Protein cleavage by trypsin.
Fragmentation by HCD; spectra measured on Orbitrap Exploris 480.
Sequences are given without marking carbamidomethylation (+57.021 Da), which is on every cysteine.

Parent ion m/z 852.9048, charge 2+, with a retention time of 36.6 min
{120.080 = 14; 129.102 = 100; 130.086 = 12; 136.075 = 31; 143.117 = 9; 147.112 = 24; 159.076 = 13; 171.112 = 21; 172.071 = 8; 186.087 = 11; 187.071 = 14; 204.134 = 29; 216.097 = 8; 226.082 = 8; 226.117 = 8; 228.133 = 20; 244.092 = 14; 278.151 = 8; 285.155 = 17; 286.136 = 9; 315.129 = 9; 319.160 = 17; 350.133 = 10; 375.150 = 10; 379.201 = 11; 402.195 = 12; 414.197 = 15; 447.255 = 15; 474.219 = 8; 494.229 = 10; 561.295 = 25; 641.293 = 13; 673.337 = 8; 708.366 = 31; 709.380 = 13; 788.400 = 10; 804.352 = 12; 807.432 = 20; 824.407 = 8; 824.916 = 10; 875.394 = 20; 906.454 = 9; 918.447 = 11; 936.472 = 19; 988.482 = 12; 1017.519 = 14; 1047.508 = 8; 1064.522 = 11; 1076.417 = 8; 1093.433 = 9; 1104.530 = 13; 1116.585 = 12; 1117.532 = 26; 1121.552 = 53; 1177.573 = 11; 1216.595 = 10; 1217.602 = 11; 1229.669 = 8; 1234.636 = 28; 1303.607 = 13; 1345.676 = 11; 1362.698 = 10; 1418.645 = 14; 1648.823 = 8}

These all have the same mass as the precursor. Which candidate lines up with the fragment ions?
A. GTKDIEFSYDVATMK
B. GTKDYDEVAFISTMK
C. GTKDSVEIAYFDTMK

GTKDSVEIAYFDTMK, labeled C.

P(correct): 90%
Assigned peaks: F immonium 120.080, y1-H2O 129.102, y1-NH3 130.086, Y immonium 136.075, y1 147.112, b2 159.076, y2 278.151, y3 379.201, b4 402.195, y4 494.229, y5 641.293, y6 804.352, y14(2+) 824.407, y14(2+) iso1 824.916, y7 875.394, y8 988.482, b10-NH3 1047.508, b10 1064.522, y9 1117.532, y10 1216.595, y10 iso1 1217.602, y11 1303.607, y12 1418.645